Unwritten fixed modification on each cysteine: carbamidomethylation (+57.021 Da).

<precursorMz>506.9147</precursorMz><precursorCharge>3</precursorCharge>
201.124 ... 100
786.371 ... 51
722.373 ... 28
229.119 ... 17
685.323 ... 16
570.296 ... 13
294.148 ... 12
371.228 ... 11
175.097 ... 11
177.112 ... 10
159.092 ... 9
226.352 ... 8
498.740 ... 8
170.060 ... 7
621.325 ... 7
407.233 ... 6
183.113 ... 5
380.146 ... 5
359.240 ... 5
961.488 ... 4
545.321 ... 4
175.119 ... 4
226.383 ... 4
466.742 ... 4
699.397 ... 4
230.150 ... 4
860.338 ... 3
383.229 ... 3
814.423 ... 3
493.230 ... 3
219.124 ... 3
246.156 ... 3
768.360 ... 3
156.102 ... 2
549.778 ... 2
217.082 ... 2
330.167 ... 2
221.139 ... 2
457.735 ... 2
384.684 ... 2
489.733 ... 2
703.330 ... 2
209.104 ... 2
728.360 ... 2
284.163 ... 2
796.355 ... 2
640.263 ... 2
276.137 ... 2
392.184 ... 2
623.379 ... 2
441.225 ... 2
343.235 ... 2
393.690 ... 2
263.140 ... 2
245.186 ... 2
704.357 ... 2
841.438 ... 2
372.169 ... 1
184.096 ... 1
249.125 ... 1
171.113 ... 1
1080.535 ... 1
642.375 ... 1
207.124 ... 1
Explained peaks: 175.12 -> y1 +R; 246.16 -> y2 +A; 359.24 -> y3 +I; 545.32 -> y4 +W; 642.38 -> y5 +P; 699.40 -> y6 +G; 814.42 -> y7 +D; 961.49 -> y8 +F; 549.78 -> y9^2+ +H; 1080.54 -> y9-H2O; 159.09 -> imm(W)
Likeliest peptide: WYAHFDGPWIAR, highly likely, 90%
PTMs: none
Theoretical neutral mass: 1517.7204 Da
Precursor mass error: +1.2 ppm
Intensity explained: 10%
Cleavages seen: 9 of 11
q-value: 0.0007
Protein's organism: Homo sapiens
Peptide ends: one end was not made by the enzyme
Order not fixed by the main ion series: W1-A3

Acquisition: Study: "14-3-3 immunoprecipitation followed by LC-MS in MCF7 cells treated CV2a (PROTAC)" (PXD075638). The biological material was derived from Homo sapiens. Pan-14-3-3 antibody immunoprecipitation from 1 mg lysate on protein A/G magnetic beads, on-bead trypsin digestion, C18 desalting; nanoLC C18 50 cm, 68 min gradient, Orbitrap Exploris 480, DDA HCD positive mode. Conditions of this sample: strain: MCF7; material: cells; extract: pan-14-3-3 immunoprecipitation. Peptides were generated by digestion with trypsin. Instrument: Orbitrap Exploris 480 (fragmentation by HCD).